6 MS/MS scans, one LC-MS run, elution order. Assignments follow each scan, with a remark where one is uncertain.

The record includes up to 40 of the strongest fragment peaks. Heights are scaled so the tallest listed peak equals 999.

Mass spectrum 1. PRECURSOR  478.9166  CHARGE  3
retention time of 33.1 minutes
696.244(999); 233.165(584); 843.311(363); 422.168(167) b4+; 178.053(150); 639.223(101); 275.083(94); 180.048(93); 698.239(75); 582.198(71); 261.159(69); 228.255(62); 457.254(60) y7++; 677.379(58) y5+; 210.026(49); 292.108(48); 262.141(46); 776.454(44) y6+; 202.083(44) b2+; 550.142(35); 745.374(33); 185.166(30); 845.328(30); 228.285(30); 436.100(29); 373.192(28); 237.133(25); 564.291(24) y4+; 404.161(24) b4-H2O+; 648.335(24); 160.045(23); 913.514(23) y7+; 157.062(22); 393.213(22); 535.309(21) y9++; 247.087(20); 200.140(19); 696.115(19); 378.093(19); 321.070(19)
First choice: SNYGVHVLC[Carbamidomethyl]TRK via the M+1 peak - 0.90
Modifications: carbamidomethylation on C9 | Source protein: Apolipophorins (LOC112453878, A0A6J1PMU0)

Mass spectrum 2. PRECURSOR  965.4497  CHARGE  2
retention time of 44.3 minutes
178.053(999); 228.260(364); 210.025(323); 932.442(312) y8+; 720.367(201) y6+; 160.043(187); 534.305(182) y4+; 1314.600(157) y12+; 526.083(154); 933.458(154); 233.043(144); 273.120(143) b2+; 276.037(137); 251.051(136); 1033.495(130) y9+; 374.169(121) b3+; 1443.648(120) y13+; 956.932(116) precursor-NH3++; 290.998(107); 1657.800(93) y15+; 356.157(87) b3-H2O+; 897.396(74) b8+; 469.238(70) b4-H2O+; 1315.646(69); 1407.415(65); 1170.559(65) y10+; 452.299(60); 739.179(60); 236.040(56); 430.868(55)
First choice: [Carbamidomethyl]-SQTIESGHTPDGEPYVR - 0.65

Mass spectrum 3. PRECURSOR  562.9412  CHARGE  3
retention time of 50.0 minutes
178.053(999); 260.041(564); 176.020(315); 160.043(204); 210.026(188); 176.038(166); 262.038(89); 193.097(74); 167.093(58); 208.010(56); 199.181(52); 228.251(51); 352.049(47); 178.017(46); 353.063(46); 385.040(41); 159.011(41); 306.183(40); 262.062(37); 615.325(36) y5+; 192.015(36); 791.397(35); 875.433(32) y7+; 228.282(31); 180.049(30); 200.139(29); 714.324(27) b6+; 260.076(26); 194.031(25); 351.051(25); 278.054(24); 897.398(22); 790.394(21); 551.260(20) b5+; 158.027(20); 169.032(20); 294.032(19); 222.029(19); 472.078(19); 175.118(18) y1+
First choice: HQDLGYPPYPTQNR via the M+1 peak - 0.50

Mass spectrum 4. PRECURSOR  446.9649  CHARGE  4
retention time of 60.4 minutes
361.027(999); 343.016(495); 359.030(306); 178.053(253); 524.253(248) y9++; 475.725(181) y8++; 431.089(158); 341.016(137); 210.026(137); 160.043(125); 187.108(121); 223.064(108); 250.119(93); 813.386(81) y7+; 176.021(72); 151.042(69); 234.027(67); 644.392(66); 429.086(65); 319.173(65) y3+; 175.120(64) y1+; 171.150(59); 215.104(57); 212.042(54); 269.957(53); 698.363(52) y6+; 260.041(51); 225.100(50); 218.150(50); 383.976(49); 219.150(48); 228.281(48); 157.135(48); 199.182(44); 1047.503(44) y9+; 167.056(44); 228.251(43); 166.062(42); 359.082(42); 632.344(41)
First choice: N[Deamidated]YNVVFPHDEHLSGR - 0.45; NYN[Deamidated]VVFPHDEHLSGR - 0.35

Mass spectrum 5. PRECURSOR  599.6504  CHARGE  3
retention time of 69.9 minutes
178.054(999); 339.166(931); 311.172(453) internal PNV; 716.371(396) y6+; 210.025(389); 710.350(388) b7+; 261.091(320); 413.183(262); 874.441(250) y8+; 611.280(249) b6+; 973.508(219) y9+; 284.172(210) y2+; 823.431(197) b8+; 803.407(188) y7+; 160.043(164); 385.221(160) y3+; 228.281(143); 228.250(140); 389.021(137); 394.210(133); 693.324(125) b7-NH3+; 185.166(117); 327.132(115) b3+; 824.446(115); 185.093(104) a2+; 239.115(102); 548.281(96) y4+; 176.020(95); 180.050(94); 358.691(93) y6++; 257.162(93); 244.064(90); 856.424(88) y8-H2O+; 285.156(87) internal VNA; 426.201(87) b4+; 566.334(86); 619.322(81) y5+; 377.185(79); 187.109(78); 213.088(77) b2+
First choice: DPNVNAVIVASPAYTHK via the M+1 peak - 0.99
Modifications: none | Source protein: Uncharacterized protein LOC112458537 (LOC112459221, A0A6J1QBD7)

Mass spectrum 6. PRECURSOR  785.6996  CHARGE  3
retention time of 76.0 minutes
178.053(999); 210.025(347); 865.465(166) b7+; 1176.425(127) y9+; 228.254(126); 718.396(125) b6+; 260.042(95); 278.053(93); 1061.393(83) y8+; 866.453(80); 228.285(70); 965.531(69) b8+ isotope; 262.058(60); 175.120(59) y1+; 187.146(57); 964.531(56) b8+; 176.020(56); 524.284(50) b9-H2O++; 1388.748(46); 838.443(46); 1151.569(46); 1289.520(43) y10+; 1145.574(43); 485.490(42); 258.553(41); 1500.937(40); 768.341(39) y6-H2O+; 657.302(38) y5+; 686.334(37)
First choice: YRGEVLFVTIDC[Carbamidomethyl]DETDHER via the M+1 peak - 0.90
Modifications: carbamidomethylation on C12

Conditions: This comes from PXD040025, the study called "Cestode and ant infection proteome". Species of origin: Temnothorax nylanderi. Haemolymph in ammonium bicarbonate, reduced (DTT), alkylated (iodoacetamide), LysC/trypsin digested, C18 StageTip; nanoLC 50 cm C18, 90 min gradient, Orbitrap Exploris 480 Top20 DDA with HCD. The sample was digested using trypsin. The data were collected using HCD fragmentation.